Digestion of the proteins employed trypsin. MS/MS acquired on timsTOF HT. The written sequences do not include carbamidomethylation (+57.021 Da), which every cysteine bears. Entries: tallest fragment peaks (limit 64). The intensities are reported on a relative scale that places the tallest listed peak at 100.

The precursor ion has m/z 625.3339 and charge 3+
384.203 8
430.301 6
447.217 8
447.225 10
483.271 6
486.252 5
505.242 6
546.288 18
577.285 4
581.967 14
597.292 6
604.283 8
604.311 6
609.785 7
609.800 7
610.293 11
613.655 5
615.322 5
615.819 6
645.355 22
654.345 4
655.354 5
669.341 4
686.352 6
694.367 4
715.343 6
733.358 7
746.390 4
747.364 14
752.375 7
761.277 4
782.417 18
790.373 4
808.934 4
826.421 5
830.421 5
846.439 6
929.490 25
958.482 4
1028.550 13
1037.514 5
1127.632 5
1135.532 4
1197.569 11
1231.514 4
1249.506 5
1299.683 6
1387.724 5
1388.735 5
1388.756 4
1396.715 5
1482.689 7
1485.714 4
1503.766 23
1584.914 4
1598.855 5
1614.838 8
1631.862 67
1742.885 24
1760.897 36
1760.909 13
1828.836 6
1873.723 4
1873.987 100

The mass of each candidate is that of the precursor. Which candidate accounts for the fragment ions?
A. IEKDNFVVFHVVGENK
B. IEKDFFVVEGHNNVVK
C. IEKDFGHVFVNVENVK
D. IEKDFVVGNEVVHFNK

Best fit: A
Number of matched b and y ions: 16 for A, 6 for B, 6 for C and 7 for D.

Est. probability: 0.99
Identified fragments:
384.203,VFH internal
447.217,y4
483.271,VVFH internal
486.252,b4
505.242,KDNF internal
546.288,y5
615.322,b10²⁺
615.819,b10²⁺ 13C
645.355,y6
686.352,y12-NH3²⁺
747.364,b6
752.375,y13²⁺
782.417,y7
846.439,b7
929.490,y8
1028.550,y9
1127.632,y10
1388.735,y12
1503.766,y13
1614.838,y14-NH3
1631.862,y14
1742.885,y15-H2O
1760.897,y15
1873.987,p